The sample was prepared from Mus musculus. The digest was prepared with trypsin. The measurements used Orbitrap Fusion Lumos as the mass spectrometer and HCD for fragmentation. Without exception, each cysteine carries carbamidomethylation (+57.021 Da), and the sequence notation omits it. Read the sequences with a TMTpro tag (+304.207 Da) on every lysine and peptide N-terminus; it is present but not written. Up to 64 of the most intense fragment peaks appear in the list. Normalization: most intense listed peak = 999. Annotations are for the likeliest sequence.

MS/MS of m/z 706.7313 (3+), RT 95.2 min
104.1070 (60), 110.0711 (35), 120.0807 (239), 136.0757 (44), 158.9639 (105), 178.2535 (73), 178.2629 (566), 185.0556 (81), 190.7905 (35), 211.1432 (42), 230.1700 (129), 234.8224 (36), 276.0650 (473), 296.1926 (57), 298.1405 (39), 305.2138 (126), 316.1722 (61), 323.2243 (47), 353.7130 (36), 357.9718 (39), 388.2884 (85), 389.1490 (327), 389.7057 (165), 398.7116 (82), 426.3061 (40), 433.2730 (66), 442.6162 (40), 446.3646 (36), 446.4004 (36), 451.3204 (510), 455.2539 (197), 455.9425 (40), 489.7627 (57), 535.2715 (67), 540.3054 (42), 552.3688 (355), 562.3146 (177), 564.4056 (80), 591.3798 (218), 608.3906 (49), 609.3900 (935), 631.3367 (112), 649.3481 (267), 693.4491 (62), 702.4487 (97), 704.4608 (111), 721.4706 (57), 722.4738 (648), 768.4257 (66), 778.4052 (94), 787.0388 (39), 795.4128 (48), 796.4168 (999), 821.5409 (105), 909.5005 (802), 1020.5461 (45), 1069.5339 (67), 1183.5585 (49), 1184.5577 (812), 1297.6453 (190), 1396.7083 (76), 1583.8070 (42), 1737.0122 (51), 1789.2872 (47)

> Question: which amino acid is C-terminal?
Lysine [K].

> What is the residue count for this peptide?
A total of 13 residues.

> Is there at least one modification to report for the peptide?
Modifications to report: none.

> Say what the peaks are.
m/z 451.32: y1
m/z 552.37: y2
m/z 609.39: y3
m/z 722.47: y4
m/z 821.54: y5
m/z 433.27: b1
m/z 562.31: b2
m/z 649.35: b3
m/z 796.42: b4
m/z 909.50: b5
m/z 1069.53: b6
m/z 1184.56: b7
m/z 1297.65: b8
m/z 1396.71: b9
m/z 591.38: y3-H2O
m/z 296.19: y3-H2O^2+
m/z 704.46: y4-H2O
m/z 631.34: b3-H2O
m/z 778.41: b4-H2O
m/z 768.43: a4
m/z 276.07: internal CD
m/z 389.15: internal LCD
m/z 120.08: F immonium
m/z 305.21: intact tag

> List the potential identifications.
1) QESFLCDLVIGTK | firm

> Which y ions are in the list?
y1, y2, y3, y4 and y5.

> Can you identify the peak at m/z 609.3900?
The ion y3 accounts for m/z 609.3900: the last 3 residues (GTK), charge 1+.